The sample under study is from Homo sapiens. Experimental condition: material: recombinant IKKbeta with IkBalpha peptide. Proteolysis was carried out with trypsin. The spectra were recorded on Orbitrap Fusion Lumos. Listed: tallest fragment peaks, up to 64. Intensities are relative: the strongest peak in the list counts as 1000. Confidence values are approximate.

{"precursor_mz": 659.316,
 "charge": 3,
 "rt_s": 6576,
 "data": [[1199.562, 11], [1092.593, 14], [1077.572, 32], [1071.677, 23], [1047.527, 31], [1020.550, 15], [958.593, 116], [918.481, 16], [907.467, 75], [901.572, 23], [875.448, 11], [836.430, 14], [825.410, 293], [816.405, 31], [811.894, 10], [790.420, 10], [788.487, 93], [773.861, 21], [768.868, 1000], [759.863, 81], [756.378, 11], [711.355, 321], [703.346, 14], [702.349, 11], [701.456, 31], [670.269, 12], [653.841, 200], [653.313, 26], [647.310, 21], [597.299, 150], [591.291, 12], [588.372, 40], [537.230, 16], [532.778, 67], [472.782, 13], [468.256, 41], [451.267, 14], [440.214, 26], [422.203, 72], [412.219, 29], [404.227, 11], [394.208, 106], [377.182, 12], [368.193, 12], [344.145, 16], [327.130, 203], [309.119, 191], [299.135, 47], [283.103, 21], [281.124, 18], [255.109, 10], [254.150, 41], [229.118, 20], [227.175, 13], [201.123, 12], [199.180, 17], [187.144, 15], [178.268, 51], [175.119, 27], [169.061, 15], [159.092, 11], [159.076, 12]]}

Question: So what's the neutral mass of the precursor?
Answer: With 1.00728 as the proton mass, (m/z − 1.00728) × 3 = 1974.926 Da.

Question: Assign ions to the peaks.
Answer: 159.08 -> GT internal; 169.06 -> b2; 175.12 -> y1; 201.12 -> LD-CO internal; 229.12 -> LD internal; 299.14 -> a4; 309.12 -> b4-H2O; 327.13 -> b4; 344.15 -> LDD internal; 404.23 -> y6++; 412.22 -> a5; 422.20 -> b5-H2O; 440.21 -> b5; 451.27 -> y3; 468.26 -> y7++; 532.78 -> y8++; 537.23 -> b6-H2O; 597.30 -> y9++; 653.31 -> precursor-H2O+++; 653.84 -> y10++; 670.27 -> b7; 702.35 -> y11-H2O++; 711.36 -> y11++; 759.86 -> y12-H2O++; 768.87 -> y12++; 790.42 -> y6-NH3; 816.41 -> y13-H2O++; 825.41 -> y13++; 918.48 -> y7-NH3; 1047.53 -> y8-NH3

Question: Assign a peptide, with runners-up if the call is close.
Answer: (pyro)-QGGTLDDLEEQARELYR
Est. probability: 99%
Close rivals: none